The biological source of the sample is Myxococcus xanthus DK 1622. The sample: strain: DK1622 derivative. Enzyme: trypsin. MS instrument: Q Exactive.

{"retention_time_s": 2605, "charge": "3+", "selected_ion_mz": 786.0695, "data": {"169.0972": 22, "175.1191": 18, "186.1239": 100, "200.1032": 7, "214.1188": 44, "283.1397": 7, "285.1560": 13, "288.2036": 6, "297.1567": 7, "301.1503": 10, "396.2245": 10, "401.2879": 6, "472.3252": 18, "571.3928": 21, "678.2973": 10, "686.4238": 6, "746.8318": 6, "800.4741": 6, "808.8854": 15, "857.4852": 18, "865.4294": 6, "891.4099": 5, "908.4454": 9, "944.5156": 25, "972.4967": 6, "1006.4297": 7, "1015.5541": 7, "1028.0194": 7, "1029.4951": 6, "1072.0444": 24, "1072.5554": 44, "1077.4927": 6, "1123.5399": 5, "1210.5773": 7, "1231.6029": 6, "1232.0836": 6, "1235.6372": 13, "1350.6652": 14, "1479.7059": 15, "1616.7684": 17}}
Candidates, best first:
  NVAQTIIHEDYGASGNDVALLR, 99%
Mods: none
Calculated monoisotopic mass: 2355.1819 Da
Share of listed intensity explained: 80%
Cleavages seen: 17 of 21
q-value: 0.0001
Organism: Myxococcus xanthus
Observed mass: 2355.187 Da
Stretches of unproven order: N1-V2, T5-I6, Y11-G12, G15-N16
What each peak is:
* 175.12 = y1
* 288.20 = y2
* 401.29 = y3
* 472.33 = y4
* 571.39 = y5
* 686.42 = y6
* 857.49 = y8
* 944.52 = y9
* 1015.55 = y10
* 1235.64 = y12
* 1350.67 = y13
* 1479.71 = y14
* 1616.77 = y15
* 808.89 = y15^2+
* 865.43 = y16^2+
* 972.50 = y18^2+
* 1072.04 = y20^2+
* 214.12 = b2
* 285.16 = b3
* 1028.02 = y19-NH3^2+
* 186.12 = a2
* 200.10 = internal AQ
* 283.14 = internal AQT-H2O
* 301.15 = internal AQT
* 1072.56 = y20^2+ isotope